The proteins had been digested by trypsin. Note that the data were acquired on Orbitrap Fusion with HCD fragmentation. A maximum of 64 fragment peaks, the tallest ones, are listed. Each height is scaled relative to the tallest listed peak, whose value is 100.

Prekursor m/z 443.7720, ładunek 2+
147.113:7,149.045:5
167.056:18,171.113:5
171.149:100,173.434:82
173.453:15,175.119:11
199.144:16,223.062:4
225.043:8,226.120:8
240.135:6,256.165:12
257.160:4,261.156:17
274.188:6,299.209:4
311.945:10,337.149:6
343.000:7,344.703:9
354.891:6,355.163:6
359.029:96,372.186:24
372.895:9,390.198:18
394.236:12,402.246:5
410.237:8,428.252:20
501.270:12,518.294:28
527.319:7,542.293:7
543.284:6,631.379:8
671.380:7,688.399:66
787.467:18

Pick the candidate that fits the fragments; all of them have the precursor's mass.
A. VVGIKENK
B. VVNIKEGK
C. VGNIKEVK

The answer is A. b and y ions that find a matching peak: 11 for A, 6 for B and 3 for C.

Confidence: 0.99
Matched peaks:
147.113	y1
261.156	y2
390.198	y3
518.294	y4
631.379	y5
688.399	y6
344.703	y6^2+
787.467	y7
394.236	y7^2+
199.144	b2
256.165	b3
372.186	y3-18
501.270	y4-17
171.149	a2
171.113	int. GI
299.209	int. GIK
428.252	int. GIKE